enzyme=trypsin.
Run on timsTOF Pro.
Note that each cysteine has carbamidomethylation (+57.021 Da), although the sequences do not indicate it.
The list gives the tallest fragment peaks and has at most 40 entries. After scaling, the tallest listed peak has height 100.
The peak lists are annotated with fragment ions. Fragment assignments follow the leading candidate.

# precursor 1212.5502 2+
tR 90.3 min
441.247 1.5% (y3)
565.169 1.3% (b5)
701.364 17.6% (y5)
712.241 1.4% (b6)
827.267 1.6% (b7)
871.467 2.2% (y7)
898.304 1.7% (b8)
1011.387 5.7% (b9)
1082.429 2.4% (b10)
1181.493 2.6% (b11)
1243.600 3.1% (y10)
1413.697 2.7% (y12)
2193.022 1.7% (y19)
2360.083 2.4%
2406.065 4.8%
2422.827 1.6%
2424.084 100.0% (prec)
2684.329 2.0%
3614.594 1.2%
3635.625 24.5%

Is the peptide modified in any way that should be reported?
Yes (oxidation on M4).

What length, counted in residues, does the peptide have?
21 residues.

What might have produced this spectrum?
CAGM[+15.9949]EFDAIAVNEEGIPYFFK - 99%

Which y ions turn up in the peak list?
y3, y5, y7, y10, y12 and y19.

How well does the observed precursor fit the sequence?
The expected m/z is 1212.5480, making the error +1.8 ppm.